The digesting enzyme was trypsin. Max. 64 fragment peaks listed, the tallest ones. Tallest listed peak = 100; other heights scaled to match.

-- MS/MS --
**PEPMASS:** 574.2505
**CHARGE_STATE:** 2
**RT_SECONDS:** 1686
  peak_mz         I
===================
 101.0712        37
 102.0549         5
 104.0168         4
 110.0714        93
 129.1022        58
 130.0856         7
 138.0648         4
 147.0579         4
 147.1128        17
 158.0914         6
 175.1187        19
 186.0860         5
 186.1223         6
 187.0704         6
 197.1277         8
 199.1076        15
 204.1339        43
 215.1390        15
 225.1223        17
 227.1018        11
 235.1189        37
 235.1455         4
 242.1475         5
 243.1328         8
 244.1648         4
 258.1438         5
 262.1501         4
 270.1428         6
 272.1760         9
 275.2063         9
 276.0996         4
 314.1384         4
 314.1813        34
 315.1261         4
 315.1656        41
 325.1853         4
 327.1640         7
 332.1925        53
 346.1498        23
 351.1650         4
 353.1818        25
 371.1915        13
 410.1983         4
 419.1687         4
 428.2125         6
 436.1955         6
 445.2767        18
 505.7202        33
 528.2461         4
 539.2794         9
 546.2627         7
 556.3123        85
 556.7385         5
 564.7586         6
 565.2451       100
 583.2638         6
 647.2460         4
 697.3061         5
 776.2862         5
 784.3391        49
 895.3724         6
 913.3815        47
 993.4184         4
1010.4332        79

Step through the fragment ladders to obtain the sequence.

Taking the precursor at m/z 574.2505 with its charge of 2+, we get a neutral mass of 1146.486 Da.

y-ion ladder, read starting at the C-terminus, from H2O plus a proton (19.018):
y1 175.1187: +156.1009 = R
y2 262.1501: +87.0314 = S
y? 436.1955: +174.0454 = a mass that would fit S + S
y? 583.2638: +147.0683 = F
y? 697.3061: +114.0423 = N
y? 784.3391: +87.0330 = S
y? 913.3815: +129.0424 = E
y? 1010.4332: +97.0517 = P
Taking the last y ion from MH+ leaves 137.06 = H

Reading, N- to C-terminus: HPESNF<174.0454>SR (unresolved stretches are given as masses).

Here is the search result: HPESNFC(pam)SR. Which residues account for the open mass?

C(pam) weighs 174.046, for the gap of 174.0454.
The peptide's calculated mass is 1146.488 Da.

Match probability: 90%
Fragment assignments: y1 175.1187, y2 262.1501, y3 436.1955, y4 583.2638, y5 697.3061, y6 784.3391, y7 913.3815, y8 1010.4332, y8²⁺ 505.7202, b2 235.1189, y1-NH3 158.0914, y3-NH3 419.1687, y7-H2O 895.3724, b3-H2O 346.1498, int. PE-CO 199.1076, int. PE 227.1018, immonium E 102.0549, immonium H 110.0714